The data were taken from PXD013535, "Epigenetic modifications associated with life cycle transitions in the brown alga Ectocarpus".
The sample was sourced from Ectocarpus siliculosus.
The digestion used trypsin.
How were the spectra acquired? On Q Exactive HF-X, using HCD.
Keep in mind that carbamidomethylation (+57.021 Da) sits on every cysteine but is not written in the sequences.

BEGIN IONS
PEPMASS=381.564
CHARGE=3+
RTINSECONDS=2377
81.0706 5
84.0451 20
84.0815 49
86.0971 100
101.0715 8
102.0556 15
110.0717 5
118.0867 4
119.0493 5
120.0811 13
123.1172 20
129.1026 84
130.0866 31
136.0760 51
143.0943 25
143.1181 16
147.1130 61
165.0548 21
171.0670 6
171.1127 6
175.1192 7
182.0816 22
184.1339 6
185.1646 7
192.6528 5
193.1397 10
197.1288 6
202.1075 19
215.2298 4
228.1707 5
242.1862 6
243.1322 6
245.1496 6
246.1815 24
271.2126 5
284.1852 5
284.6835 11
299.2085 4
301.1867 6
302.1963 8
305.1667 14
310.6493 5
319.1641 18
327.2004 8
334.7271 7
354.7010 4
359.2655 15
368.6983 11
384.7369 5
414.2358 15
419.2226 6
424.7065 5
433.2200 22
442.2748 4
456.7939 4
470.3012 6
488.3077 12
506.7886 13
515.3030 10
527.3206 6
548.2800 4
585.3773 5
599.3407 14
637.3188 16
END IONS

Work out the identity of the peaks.
y1+ = 147.11; y2+ = 246.18; y3+ = 359.27; y4+ = 488.31; y9++ = 515.30; b2+ = 242.19; b3+ = 299.21; b5+ = 527.32; y1-H2O+ = 129.10; y1-NH3+ = 130.09; y2-H2O+ = 228.17; y4-H2O+ = 470.30; y5-NH3+ = 599.34; y9-NH3++ = 506.79; a3+ = 271.21; int KGLD = 414.24; immonium E-H2O = 84.05; immonium K-NH3 = 84.08; immonium L/I = 86.10; immonium Q = 101.07; immonium E = 102.06

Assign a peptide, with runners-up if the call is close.
IKGLDQELVK
Assignment confidence: near certain
Could also be: nothing close

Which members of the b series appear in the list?
b2, b3 and b5.

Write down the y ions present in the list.
y1, y2, y3, y4 and y9.